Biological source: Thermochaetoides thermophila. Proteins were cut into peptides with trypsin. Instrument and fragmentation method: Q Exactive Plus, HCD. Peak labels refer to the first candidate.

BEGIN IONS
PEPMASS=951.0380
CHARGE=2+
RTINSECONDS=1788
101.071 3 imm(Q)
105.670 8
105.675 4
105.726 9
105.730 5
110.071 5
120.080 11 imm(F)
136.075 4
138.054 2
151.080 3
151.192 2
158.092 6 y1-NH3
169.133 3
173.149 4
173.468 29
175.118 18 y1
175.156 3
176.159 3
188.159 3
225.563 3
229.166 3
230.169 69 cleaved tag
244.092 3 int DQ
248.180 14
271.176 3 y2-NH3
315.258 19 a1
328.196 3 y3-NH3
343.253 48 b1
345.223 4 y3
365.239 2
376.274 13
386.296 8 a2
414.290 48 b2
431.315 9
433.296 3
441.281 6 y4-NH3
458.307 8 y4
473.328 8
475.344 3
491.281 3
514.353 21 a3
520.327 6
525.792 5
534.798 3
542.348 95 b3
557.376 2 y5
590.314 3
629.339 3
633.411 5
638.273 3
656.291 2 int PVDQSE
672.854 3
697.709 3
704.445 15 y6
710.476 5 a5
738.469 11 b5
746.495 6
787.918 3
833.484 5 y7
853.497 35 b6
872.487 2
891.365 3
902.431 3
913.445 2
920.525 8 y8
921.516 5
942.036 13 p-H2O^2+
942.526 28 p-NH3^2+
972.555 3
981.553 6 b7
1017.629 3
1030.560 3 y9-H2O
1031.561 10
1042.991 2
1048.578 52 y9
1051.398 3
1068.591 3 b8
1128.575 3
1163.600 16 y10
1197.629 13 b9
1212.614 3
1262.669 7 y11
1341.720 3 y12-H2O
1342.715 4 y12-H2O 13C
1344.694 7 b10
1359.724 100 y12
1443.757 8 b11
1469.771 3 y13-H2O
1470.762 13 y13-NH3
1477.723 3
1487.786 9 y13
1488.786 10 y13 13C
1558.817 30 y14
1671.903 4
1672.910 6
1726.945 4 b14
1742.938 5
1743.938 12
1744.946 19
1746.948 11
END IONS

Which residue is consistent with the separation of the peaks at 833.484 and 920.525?
The observed gap, 87.041, agrees with the residue mass of serine (S), 87.032.

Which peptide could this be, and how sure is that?
(+229.16)-LAQPVDQSEFVLGLR, probability 99%

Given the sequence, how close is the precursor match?
Against the calculated m/z of 951.0383, the error is -0.3 ppm.

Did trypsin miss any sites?
The peptide contains none.

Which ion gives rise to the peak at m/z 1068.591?
The peak at m/z 1068.591 is the ion b8, which here means the first 8 residues (LAQPVDQS), charge 1+.